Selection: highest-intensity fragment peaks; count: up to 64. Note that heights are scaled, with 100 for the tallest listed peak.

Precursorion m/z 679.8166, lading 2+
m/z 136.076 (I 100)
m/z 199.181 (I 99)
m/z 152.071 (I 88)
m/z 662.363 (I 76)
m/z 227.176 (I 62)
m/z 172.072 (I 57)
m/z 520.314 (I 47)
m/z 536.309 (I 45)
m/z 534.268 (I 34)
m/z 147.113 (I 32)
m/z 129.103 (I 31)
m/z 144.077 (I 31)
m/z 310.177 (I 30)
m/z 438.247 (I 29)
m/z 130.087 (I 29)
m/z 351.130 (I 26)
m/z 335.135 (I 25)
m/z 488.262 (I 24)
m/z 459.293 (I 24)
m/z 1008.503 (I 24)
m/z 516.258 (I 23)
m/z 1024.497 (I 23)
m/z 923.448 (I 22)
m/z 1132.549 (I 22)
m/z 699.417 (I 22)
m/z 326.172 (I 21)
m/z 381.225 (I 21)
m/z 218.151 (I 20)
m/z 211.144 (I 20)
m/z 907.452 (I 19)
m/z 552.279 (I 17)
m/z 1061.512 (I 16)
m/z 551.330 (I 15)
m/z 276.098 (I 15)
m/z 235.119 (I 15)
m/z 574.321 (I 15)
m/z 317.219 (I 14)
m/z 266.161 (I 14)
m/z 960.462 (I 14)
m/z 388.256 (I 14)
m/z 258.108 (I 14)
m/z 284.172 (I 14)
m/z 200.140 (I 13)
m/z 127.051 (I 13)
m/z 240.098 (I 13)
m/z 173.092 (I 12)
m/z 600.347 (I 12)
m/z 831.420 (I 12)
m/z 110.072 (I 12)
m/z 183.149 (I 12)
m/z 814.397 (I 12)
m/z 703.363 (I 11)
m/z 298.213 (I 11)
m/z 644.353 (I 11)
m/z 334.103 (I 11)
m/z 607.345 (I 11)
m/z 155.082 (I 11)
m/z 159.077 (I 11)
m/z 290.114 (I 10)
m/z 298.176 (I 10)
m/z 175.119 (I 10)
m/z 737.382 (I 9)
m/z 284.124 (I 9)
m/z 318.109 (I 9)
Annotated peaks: y1 +K = 147.113, y2 +Y = 310.177, y4 +P(+15.99)L = 536.309, y6 +NS = 737.382, y8 +GE = 923.448, y9 +T = 1024.497, b2 +NG = 172.072, b3 +Y = 335.135, y1-H2O = 129.103, y1-NH3 = 130.087, b3-NH3 = 318.109, a2 = 144.077, imm. Y = 136.076
First choice: NGYTGENSP(+15.99)LYK
ID confidence: low
Precursor neutral mass: 1357.619 Da

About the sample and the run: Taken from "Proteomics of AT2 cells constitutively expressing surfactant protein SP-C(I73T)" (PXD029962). The origin of the sample is Mus musculus. Recorded for this sample: strain: C57BL/6J; material: isolated lung alveolar type 2 cells; genotype: Sftpc I73T knock-in (I73T/CreERT). Proteins were digested with trypsin. The instrument was Q Exactive HF, and the fragmentation method was HCD.